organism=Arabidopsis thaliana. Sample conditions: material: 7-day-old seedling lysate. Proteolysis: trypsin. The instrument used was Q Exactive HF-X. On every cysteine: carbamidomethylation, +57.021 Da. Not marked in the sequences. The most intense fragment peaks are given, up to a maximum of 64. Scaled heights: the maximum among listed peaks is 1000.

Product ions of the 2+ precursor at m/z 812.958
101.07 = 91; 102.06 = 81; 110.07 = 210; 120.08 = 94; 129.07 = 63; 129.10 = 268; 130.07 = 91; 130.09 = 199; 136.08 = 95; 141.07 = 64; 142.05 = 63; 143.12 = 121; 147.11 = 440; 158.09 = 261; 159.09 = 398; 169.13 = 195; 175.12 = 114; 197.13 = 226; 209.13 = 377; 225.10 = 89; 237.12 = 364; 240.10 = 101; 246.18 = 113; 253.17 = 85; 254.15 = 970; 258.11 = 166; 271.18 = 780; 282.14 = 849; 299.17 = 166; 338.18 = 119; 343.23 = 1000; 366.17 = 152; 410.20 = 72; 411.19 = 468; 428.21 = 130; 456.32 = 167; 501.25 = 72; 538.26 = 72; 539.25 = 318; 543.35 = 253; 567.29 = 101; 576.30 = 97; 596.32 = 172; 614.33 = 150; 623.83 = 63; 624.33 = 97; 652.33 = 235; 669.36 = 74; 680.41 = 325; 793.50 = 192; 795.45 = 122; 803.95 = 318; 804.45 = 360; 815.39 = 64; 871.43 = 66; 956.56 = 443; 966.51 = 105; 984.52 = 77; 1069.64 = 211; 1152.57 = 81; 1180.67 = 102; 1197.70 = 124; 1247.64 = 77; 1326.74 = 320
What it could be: unidentified
Measured neutral mass: 1623.901 Da